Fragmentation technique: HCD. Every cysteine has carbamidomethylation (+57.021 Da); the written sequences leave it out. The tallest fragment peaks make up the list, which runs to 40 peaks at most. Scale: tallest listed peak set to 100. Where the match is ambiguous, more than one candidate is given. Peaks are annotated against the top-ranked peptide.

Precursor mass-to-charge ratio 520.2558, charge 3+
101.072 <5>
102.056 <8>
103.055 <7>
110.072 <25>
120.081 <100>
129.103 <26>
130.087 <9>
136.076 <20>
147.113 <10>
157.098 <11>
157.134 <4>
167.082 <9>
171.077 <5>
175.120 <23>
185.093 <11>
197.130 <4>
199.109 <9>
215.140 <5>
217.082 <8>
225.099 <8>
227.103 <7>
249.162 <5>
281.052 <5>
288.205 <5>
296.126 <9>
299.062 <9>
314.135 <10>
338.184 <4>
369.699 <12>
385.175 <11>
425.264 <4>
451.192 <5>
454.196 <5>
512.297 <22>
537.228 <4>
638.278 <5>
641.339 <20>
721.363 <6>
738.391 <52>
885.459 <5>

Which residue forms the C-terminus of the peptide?
Arginine, symbol R.

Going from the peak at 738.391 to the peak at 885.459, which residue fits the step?
Gap: 147.068 | Match: phenylalanine (F) | Residue mass: 147.068

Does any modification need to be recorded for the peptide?
No modifications to list.

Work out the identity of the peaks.
- 175.120: y1 +R
- 288.205: y2 +L
- 425.264: y3 +H
- 512.297: y4 +S
- 641.339: y5 +E
- 738.391: y6 +P
- 369.699: y6²⁺
- 885.459: y7 +F
- 185.093: b2 +PS
- 314.135: b3 +E
- 385.175: b4 +A
- 721.363: y6-NH3
- 167.082: b2-H2O
- 296.126: b3-H2O
- 454.196: b5-H2O
- 157.098: a2
- 199.109: int. PE-CO
- 217.082: int. SE
- 225.099: int. SH
- 227.103: int. PE
- 338.184: int. SHL
- 451.192: int. PESH
- 102.056: imm. E
- 110.072: imm. H
- 120.081: imm. F

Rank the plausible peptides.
{"PSEASTTFPESHLR": "near certain, 99%"}